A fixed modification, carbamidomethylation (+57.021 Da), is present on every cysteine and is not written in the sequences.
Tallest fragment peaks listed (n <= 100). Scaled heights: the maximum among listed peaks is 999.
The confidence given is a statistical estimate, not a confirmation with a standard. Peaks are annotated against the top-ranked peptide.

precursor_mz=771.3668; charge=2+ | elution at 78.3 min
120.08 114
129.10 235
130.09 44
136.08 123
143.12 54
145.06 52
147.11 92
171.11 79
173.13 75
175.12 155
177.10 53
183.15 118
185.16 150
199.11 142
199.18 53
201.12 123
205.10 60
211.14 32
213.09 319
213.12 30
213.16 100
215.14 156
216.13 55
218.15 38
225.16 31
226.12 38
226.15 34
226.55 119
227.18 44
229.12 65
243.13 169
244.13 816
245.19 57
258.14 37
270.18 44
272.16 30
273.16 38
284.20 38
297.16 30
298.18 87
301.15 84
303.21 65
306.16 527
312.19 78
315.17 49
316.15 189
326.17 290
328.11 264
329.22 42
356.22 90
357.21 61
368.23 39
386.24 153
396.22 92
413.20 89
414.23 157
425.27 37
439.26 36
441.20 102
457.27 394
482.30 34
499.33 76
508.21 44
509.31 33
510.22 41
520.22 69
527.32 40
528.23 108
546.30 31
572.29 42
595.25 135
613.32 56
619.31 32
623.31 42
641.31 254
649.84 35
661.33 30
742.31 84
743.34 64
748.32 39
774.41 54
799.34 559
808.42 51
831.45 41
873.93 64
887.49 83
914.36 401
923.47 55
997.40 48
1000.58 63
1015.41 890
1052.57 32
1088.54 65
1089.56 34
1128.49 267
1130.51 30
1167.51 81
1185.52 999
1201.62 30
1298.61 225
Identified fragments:
mz,ion
1185.52,y11
1015.41,y9
244.13,b3
799.34,y7
306.16,y2
914.36,y8
1128.49,y10
1298.61,y12
414.23,b5
215.14,LT internal
175.12,y1
386.24,a5
185.16,VL-CO internal
595.25,y5
120.08,imm(F)
213.16,VL internal
396.22,b5-H2O
742.31,y6
1167.51,y11-H2O
171.11,LG internal
499.33,a6
357.21,b4
205.10,GF internal
216.13,a3
143.12,LG-CO internal
177.10,GF-CO internal
145.06,b2
997.40,y9-H2O
270.18,GVL internal
527.32,b6
226.12,b3-H2O
284.20,LGL internal
509.31,b6-H2O
272.16,GLT internal
Peptide: SGVLGLTDGFSSDMR (prob. 99%)
PTMs: none
Molecular formula: C64H104N18O24S
Mass error: -0.1 ppm
Bonds covered: 11 of 14
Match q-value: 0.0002
From protein: Acetate kinase (ackA, H9UAT5)
Location: 271-285
Protein's organism: Fervidobacterium pennivorans
Observed mass: 1540.719 Da

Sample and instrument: The biological material was derived from Fervidobacterium pennivorans DSM 9078. Digest: trypsin. Instrument of acquisition: Orbitrap Exploris 480.